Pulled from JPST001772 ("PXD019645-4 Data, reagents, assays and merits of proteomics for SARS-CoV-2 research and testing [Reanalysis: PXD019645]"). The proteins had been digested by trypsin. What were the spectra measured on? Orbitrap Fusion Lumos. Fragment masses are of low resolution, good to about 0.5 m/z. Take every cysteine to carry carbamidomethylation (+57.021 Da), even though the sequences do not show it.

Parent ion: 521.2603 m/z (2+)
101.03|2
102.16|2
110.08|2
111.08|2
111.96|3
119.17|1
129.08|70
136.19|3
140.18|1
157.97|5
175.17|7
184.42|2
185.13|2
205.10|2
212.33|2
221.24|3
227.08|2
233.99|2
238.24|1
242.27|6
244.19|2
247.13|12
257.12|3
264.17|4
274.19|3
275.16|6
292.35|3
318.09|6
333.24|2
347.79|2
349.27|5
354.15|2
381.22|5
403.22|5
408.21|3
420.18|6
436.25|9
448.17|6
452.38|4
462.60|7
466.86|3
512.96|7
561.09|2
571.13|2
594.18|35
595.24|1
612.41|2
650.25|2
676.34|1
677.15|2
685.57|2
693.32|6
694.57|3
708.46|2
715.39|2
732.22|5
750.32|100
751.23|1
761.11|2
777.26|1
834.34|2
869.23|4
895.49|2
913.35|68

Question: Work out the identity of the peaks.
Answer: {"175.17": "y1 +R", "436.25": "y3 +TC", "594.18": "y5 +AS", "693.32": "y6 +V", "750.32": "y7 +G", "913.35": "y8 +Y", "349.27": "b3 +KYG", "448.17": "b4 +V", "318.09": "y2-NH3", "895.49": "y8-H2O", "274.19": "b2-H2O", "275.16": "b2-NH3", "101.03": "a1", "264.17": "a2", "136.19": "Y immonium", "595.24": "y5 13C", "751.23": "y7 13C"}

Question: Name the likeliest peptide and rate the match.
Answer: KYGVASTCR (99%)

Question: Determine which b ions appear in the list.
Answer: b3 and b4.

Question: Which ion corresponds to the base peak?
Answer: The signal at m/z 750.32 is annotated y7: the last 7 residues (GVASTCR), charge 1+.